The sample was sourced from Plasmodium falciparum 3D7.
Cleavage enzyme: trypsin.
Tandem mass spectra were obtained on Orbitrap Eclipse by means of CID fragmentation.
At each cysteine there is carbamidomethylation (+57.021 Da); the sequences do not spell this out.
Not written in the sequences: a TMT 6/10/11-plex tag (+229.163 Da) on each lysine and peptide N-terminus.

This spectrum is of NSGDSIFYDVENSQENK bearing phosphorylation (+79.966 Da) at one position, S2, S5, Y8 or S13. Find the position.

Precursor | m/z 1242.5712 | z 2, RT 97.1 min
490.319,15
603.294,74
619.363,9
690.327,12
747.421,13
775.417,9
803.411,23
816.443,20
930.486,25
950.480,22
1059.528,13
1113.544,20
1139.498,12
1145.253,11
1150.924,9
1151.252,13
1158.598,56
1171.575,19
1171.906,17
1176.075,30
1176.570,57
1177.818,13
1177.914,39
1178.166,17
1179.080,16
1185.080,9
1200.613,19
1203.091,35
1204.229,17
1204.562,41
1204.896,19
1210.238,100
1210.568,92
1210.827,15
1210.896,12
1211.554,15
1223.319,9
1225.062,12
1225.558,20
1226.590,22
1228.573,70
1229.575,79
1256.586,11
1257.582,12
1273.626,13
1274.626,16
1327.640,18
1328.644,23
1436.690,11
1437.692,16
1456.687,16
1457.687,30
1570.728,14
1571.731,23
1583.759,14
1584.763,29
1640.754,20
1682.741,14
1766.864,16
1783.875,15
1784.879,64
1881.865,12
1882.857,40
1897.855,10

site: S13 | peptide: NSGDSIFYDVENS(ph)QENK. What is seen for b8 at 1113.544, b9 at 1228.573 and b10 at 1327.640 fits S13 and does not fit Y8. Judged by b6 at 803.411, b7 at 950.480 and b9 at 1228.573, the fit is to S13 and not to S5. The ions b4 at 603.294, b6 at 803.411 and b9 at 1228.573 fit S13 and not S2.

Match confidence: 99%
Labelled peaks: 490.32 [y2], 603.29 [b4], 619.36 [y3], 690.33 [b5], 747.42 [y4], 775.42 [a6], 803.41 [b6], 816.44 [y5-H3PO4], 930.49 [y6-H3PO4], 950.48 [b7], 1059.53 [y7-H3PO4], 1113.54 [b8], 1139.50 [y7-H2O], 1158.60 [y8-H3PO4], 1210.57 [b9-H2O], 1211.55 [b9-NH3], 1228.57 [b9], 1229.58 [b9 isotope], 1256.59 [y8], 1257.58 [y8 isotope], 1273.63 [y9-H3PO4], 1274.63 [y9-H3PO4 isotope], 1327.64 [b10], 1328.64 [b10 isotope], 1436.69 [y10-H3PO4], 1437.69 [y10-H3PO4 isotope], 1456.69 [b11], 1570.73 [b12], 1571.73 [b12 isotope], 1583.76 [y11-H3PO4], 1783.88 [y13-H3PO4], 1881.87 [y13]